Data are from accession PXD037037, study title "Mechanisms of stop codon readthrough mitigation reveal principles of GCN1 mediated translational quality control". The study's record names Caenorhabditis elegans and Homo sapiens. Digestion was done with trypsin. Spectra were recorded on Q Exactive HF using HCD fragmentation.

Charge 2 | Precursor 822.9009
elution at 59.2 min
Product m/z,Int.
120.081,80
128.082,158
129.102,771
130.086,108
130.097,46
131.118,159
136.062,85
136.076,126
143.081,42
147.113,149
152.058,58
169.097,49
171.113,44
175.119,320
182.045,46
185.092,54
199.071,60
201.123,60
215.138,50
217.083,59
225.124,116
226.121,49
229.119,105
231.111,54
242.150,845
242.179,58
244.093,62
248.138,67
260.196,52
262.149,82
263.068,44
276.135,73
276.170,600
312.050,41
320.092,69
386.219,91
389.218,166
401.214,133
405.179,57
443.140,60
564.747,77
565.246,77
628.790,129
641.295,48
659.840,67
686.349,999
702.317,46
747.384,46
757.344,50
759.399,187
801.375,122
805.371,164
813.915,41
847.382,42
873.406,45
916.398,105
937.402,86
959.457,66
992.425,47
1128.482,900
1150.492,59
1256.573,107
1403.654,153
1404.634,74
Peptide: IQFKPDDDPSTPER (0.99)
Modifications: none
Calculated monoisotopic mass: 1643.7791 Da
Precursor error: +4.9 ppm
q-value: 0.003
Protein: K Homology domain-containing protein (fubl-1, Q17936)
Protein positions: 282-295
Species: Caenorhabditis elegans
Measured neutral mass: 1643.787 Da
Residues the ladder does not order: I1-Q2, P5-D6, P9-T11, P12-E13
Annotated peaks:
  686.349 y6
  1128.482 y10
  242.150 b2
  276.170 internal FK
  175.119 y1
  389.218 b3
  1403.654 y12
  401.214 y3
  628.790 y11 2+
  801.375 y7
  225.124 b2-NH3
  1256.573 y11
  916.398 y8
  120.081 imm F
  565.246 y10 2+ M+1
  564.747 y10 2+
  276.135 internal QF
  248.138 internal QF-CO
  959.457 b8
  443.140 internal PDDD
  185.092 internal PS
  757.344 y13-H2O 2+
  702.317 y12 2+